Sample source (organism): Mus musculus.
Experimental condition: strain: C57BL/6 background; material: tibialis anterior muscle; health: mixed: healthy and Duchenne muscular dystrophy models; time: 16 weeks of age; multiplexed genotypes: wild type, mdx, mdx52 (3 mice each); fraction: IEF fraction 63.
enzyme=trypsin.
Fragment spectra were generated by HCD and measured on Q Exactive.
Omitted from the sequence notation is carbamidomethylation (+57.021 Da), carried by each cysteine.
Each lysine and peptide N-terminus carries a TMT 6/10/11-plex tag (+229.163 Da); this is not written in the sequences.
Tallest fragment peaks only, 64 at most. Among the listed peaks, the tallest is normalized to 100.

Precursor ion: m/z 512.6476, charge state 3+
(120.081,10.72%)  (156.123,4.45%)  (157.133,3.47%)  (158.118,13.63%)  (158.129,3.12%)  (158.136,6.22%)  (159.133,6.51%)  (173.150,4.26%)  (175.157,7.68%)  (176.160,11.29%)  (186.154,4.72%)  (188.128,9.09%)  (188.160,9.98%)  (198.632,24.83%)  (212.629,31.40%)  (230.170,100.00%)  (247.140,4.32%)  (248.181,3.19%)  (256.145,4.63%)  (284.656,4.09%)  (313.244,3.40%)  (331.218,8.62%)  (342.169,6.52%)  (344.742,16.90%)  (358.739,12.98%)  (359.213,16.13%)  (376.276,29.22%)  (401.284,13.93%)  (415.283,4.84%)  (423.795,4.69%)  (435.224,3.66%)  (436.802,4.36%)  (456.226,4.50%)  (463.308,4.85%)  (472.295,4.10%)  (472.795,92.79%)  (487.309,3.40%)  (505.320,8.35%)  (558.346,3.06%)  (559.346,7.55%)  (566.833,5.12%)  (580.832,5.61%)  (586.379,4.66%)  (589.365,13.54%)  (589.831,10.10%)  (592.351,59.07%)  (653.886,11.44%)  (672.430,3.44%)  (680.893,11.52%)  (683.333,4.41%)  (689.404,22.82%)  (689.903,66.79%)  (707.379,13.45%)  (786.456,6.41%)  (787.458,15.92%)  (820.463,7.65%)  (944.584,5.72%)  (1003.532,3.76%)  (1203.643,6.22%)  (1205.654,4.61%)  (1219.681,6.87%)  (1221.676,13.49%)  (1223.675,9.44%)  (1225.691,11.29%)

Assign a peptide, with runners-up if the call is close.
EKIDSEK, probability 99%

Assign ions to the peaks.
230.170 -> whole tag | 472.795 -> b4 2+ | 592.351 -> y3 | 376.276 -> y1 | 359.213 -> b1 | 589.365 -> y6 2+ | 707.379 -> y4 | 358.739 -> b2 2+ | 331.218 -> a1 | 505.320 -> y2 | 820.463 -> y5 | 944.584 -> b4 | 580.832 -> b6 2+ | 415.283 -> b3 2+ | 586.379 -> internal KID | 487.309 -> y2-H2O

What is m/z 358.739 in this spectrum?
The m/z 358.739 peak is b2 2+, meaning the first 2 residues (EK), charge 2+.

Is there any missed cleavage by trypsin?
After K2; 1 in total.

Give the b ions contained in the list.
b1, b2, b3, b4 and b6.

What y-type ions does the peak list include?
y1, y2, y3, y4, y5 and y6.